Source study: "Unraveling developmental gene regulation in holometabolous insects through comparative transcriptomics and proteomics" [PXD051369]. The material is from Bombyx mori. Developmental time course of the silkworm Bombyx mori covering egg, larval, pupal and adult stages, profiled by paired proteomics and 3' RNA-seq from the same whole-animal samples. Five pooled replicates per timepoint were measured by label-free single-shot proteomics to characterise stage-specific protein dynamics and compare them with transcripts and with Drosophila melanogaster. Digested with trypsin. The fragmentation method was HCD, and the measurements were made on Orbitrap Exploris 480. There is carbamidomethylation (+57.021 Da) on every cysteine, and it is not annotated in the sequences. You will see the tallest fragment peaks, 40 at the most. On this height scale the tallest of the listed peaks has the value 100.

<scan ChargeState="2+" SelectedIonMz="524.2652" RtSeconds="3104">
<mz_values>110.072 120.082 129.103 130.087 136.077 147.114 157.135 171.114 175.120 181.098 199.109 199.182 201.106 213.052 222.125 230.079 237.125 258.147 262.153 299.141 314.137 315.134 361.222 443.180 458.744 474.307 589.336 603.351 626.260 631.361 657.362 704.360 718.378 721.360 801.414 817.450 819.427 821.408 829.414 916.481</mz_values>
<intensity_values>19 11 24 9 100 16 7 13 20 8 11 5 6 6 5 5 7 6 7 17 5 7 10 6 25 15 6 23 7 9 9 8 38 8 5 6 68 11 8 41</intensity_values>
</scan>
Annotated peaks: 175.12 is y1+ | 262.15 is y2+ | 361.22 is y3+ | 474.31 is y4+ | 603.35 is y5+ | 718.38 is y6+ | 819.43 is y7+ | 916.48 is y8+ | 458.74 is y8++ | 801.41 is y7-H2O+ | 201.11 is a2+ | 171.11 is int. PT-CO | 181.10 is int. PT-H2O | 199.11 is int. PT | 314.14 is int. PTD | 443.18 is int. PTDE
Ranked matches:
1. MPTDEIVSR, probability 99%
PTMs: none; Theoretical neutral mass: 1046.5066 Da; Error: +8.8 ppm; Backbone bonds with an ion: 8 of 8; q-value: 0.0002; From protein: AAA+ ATPase domain-containing protein (A0A8R2AK78); Protein positions: 56-64; Precursor neutral mass: 1046.516 Da; Order not shown by the fragments: none